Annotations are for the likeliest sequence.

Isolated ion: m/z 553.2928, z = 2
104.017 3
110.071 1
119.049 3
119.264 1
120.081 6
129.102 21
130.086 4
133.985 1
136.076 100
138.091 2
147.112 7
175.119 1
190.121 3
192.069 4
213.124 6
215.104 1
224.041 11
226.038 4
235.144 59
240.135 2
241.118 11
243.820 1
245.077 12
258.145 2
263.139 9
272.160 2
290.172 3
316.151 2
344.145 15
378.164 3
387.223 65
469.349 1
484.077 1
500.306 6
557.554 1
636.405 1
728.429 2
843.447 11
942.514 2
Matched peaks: y1-H2O+ (129.102) | y1-NH3+ (130.086) | immonium Y (136.076) | y1+ (147.112) | internal PE[Methyl]-CO (213.124) | internal VD (215.104) | a2+ (235.144) | internal PE[Methyl] (241.118) | internal DE (245.077) | b2+ (263.139) | y2-H2O+ (272.160) | y2+ (290.172) | internal VDE (344.145) | b3+ (378.164) | y3+ (387.223) | y4+ (500.306) | y6+ (728.429) | y7+ (843.447) | y8+ (942.514)
Top hit: YVDEVIPE[Methyl]K
Confidence: very likely
Mods: methylation on E8; Elemental formula: C51H80N10O17; Error: +0.7 ppm; Intensity explained: 86%; Measured neutral mass: 1104.571 Da

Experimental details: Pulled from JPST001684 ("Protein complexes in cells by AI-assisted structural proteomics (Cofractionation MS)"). The sample was prepared from Bacillus subtilis subsp. subtilis str. 168. Sample conditions: strain: 168. The protease used was trypsin. Source instrument: Q Exactive.